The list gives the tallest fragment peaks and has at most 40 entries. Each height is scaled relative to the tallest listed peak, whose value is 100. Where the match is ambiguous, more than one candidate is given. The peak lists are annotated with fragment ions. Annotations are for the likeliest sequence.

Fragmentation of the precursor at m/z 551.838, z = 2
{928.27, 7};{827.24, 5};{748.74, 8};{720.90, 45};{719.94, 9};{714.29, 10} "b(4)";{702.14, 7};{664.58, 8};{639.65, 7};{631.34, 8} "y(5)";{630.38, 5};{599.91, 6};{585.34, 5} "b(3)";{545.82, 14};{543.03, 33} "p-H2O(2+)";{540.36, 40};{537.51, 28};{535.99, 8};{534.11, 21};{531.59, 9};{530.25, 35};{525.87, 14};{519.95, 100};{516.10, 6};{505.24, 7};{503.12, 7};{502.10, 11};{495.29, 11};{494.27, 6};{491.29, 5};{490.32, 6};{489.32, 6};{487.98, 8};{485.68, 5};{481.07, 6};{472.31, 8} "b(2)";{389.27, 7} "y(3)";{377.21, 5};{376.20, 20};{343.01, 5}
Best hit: [+229.1629]-LELELTR [highly likely, 90%]
Modifications: a TMT 6/10/11-plex tag on the N-terminus
Formula: C46[13C]4H88N11[15N]O15
Monoisotopic mass: 1101.6597 Da
Intensity explained: 13%
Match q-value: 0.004
Protein match: Protein Daple (CCDC88C, Q9P219)
Position in protein: 328-334
Species: Homo sapiens
Order not shown by the fragments: L1-E2, L5-R7

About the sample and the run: Species: Homo sapiens. The study tests whether modulating Wnt signalling (WNT3A, WNT4, WNT5A, WNT5B, WNT5A plus WNT5B, or the tankyrase inhibitor G007-LK) helps hiPSC-derived stage 7 insulin-producing cells mature toward adult human islets. Cells from three hiPSC lines at stages S6, S7 day 7, S7 day 14 and Wnt-modulated S7 cells, together with pooled adult human islets, were compared by TMT 11-plex global proteomics. Each LC-MS run is one basic-pH fraction of a multiplexed pool, so each run holds all conditions. Sample conditions: run type: fraction series; material: hiPSC-derived pancreatic endocrine cells and adult pancreatic islets (mixed in TMT pool); extract: basic pH reversed-phase peptide fraction. Digestion enzyme: trypsin. The fragmentation method was CID, and the measurements were made on Orbitrap Fusion. Fragment masses are of low resolution, good to about 0.5 m/z.